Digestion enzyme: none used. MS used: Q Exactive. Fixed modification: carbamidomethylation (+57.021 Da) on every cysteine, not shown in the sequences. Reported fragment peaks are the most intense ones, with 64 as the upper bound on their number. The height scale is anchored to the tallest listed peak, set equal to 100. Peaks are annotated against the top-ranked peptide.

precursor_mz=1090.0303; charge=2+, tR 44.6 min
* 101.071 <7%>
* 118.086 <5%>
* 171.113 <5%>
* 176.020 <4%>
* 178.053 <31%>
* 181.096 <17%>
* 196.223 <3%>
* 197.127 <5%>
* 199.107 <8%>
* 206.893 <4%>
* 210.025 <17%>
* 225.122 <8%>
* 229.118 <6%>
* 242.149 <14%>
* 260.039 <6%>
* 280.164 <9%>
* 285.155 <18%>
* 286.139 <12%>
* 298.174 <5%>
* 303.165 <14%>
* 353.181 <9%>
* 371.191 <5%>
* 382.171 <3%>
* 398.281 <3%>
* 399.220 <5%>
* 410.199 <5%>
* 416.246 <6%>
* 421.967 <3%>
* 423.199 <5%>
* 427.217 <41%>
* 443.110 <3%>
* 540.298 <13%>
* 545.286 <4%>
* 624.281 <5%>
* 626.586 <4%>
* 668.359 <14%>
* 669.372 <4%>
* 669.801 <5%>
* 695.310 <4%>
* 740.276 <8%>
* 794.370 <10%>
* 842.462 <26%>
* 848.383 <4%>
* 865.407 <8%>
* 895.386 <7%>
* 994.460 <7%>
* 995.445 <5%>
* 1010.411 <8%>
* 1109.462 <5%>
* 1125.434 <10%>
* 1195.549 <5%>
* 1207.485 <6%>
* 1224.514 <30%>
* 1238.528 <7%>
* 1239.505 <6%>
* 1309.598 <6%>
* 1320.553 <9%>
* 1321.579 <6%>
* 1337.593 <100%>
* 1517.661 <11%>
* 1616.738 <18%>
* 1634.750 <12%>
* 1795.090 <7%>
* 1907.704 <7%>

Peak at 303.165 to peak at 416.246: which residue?
Observed difference: 113.081. Matching residue: leucine or isoleucine (L/I). Residue mass: 113.084.

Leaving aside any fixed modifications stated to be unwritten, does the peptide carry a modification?
Nope.

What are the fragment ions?
118.086	y1
303.165	y3
416.246	y4
545.286	y5
842.462	y8
197.127	b2
794.370	b8
865.407	b9
994.460	b10
1224.514	b12
1337.593	b13
1634.750	b16
285.155	y3-H2O
286.139	y3-NH3
399.220	y4-NH3
848.383	b9-NH3
1207.485	b12-NH3
1320.553	b13-NH3
1517.661	b15-H2O
1616.738	b16-H2O
1309.598	a13
171.113	internal PT-CO
181.096	internal PT-H2O
199.107	internal PT
229.118	internal DL
242.149	internal LQ
280.164	internal PTV-H2O
298.174	internal PTV
353.181	internal ELQ-H2O
371.191	internal ELQ
423.199	internal PPNN
427.217	internal DLPT
540.298	internal PTVEL
668.359	internal PTVELQ
101.071	imm. Q

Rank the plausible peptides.
VPPNNSNAAEDDLPTVELQGV
Conf.: near certain, 99%
Could also be: none

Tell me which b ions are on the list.
b2, b8, b9, b10, b12, b13 and b16.

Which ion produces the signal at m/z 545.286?
The ion y5 accounts for m/z 545.286: the last 5 residues (ELQGV), charge 1+.

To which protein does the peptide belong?
Coagulation factor XIII A chain (F13A1, P00488), residues 15 to 35.

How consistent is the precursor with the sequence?
We calculate m/z 1090.0293, so the error is +0.9 ppm.